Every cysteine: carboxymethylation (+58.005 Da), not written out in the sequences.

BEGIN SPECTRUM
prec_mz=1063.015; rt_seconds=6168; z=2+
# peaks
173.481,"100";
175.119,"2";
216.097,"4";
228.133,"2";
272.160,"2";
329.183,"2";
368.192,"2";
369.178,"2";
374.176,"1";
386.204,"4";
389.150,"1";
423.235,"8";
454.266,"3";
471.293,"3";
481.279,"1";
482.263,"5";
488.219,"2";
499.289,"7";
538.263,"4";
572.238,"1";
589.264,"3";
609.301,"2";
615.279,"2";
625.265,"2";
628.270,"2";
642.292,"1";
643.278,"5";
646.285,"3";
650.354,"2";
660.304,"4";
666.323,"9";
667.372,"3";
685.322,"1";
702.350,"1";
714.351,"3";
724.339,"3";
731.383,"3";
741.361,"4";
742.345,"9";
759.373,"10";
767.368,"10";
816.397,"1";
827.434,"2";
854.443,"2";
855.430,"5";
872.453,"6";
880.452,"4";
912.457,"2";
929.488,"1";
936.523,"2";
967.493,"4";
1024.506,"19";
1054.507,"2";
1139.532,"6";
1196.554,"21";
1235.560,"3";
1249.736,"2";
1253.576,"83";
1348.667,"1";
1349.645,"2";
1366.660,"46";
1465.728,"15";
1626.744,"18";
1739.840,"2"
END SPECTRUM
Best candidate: GITNLCVIGGDGSLTGADTFR
Reliability: 0.99
Modified residues: only the fixed ones
Formula: C89H145N25O33S
Bond coverage: 17 of 20
Precursor neutral mass: 2124.015 Da
Peak identities:
175.119	y1
216.097	int. TN
228.133	int. NL
272.160	b3
329.183	int. ITN
368.192	b4-H2O
369.178	b4-NH3
374.176	int. LCV
386.204	b4
389.150	int. NLC
423.235	y3
471.293	a5
481.279	b5-H2O
482.263	b5-NH3
488.219	int. NLCV
499.289	b5
538.263	y4
609.301	y5
642.292	b6-H2O
643.278	b6-NH3
660.304	b6
666.323	y6
741.361	b7-H2O
742.345	b7-NH3
759.373	b7
767.368	y7
854.443	b8-H2O
855.430	b8-NH3
872.453	b8
880.452	y8
912.457	b9-NH3
967.493	y9
1024.506	y10
1054.507	parent-NH3^2+
1139.532	y11
1196.554	y12
1235.560	y13-H2O
1253.576	y13
1349.645	y14-NH3
1366.660	y14
1465.728	y15
1626.744	y16
1739.840	y17

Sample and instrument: Species: Sus scrofa. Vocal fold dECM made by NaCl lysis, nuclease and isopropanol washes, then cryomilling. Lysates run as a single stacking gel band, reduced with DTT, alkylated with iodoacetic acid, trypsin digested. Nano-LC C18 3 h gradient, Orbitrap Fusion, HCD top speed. The protein sample was treated with trypsin for digestion. Instrument used: Orbitrap Fusion.